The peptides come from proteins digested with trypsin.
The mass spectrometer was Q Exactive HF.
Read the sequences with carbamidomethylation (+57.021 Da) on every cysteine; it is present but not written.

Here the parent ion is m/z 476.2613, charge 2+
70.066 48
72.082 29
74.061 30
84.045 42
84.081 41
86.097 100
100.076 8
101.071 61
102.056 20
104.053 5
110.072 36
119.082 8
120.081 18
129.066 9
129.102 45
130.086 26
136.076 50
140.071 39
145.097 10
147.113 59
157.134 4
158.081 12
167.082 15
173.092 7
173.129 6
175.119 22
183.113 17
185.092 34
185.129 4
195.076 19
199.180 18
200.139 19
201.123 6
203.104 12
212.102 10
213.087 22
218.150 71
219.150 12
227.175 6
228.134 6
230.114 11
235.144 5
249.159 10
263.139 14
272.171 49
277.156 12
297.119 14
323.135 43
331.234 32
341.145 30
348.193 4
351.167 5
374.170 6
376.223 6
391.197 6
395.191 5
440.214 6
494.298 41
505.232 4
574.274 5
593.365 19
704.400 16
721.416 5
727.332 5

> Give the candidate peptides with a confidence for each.
ETQVYLAK
Confidence in the match: very strong, 99%

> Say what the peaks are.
{"y1": 147.113, "y2": 218.150, "y3": 331.234, "y4": 494.298, "y5": 593.365, "y1-H2O": 129.102, "y1-NH3": 130.086, "y2-H2O": 200.139, "y2-NH3": 201.123, "y6-NH3": 704.400, "b2-H2O": 213.087, "b3-H2O": 341.145, "b4-H2O": 440.214, "a1": 102.056, "a2": 203.104, "internal LA-CO": 157.134, "internal LA": 185.129, "internal TQ-H2O": 212.102, "internal QV": 228.134, "internal TQ": 230.114, "internal VY-CO": 235.144, "internal YL-CO": 249.159, "internal VY": 263.139, "internal YL": 277.156, "internal YLA": 348.193, "internal VYL": 376.223, "internal QVY": 391.197, "V immonium": 72.082, "T immonium": 74.061, "E-H2O immonium": 84.045, "K-NH3 immonium": 84.081, "L/I immonium": 86.097, "Q immonium": 101.071, "Y immonium": 136.076}